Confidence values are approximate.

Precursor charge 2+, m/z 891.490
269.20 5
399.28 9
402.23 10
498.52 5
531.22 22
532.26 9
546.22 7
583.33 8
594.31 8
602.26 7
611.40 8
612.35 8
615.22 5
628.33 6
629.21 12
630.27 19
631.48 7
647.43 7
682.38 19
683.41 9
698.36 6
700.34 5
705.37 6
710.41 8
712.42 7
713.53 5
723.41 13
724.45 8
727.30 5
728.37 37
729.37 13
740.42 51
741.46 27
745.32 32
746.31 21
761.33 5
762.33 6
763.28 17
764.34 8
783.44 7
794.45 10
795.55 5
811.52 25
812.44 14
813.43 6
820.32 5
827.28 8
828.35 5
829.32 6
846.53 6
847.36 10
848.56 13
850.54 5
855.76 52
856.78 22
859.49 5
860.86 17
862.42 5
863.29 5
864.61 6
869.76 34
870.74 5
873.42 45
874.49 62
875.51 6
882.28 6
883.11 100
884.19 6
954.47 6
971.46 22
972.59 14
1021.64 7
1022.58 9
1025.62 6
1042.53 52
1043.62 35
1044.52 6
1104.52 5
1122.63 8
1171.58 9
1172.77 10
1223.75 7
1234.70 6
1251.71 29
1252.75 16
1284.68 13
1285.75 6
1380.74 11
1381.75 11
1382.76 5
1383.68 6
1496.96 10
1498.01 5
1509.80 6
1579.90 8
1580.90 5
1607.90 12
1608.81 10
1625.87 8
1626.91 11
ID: REIVLEAPLTEEQVR (confident)
Modifications: none
Molecular formula: C77H132N22O26
Explained intensity: 47%
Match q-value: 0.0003
Source protein: Fumarate hydratase class I (HNR31_003302, A0A7V9Z9D6)
Taxon: Thermaerobacillus caldiproteolyticus
Neutral mass: 1780.965 Da
Order not fixed by the main ion series: Q13-V14
What each peak is: 269.20 (b2-NH3), 399.28 (b3), 402.23 (y3), 531.22 (y4), 532.26 (y4 13C), 583.33 (a5), 594.31 (b5-NH3), 611.40 (b5), 712.42 (a6), 723.41 (b6-NH3), 724.45 (b6-NH3 13C), 740.42 (b6), 741.46 (b6 13C), 761.33 (y6), 783.44 (a7), 794.45 (b7-NH3), 795.55 (b7-NH3 13C), 811.52 (b7), 812.44 (b7 13C), 874.49 (y7), 875.51 (y7 13C), 954.47 (y8-NH3), 971.46 (y8), 972.59 (y8 13C), 1021.64 (b9), 1025.62 (y9-NH3), 1042.53 (y9), 1043.62 (y9 13C), 1122.63 (b10), 1171.58 (y10), 1223.75 (a11), 1234.70 (b11-NH3), 1251.71 (b11), 1252.75 (b11 13C), 1284.68 (y11), 1285.75 (y11 13C), 1380.74 (b12), 1381.75 (b12 13C), 1383.68 (y12), 1496.96 (y13), 1498.01 (y13 13C), 1579.90 (a14), 1607.90 (b14), 1625.87 (y14)

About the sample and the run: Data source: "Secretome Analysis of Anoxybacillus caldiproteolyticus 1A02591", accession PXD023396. Species of origin: Thermaerobacillus caldiproteolyticus. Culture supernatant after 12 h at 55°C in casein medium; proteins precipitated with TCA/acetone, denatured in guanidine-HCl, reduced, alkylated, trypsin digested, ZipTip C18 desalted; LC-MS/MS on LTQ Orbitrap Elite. The sample: strain: 1A02591; material: culture supernatant (secretome); medium: casein medium (0.3% casein, 0.2% yeast extract, artificial seawater, pH 7.5); time: 12 h growth at 55°C; extract: TCA/acetone precipitated proteins, trypsin digest; genome: JAEILW000000000. Proteins were digested with trypsin. Which instrument and fragmentation? LTQ Orbitrap Elite and CID. Expect fragment mass errors of up to 0.5 m/z.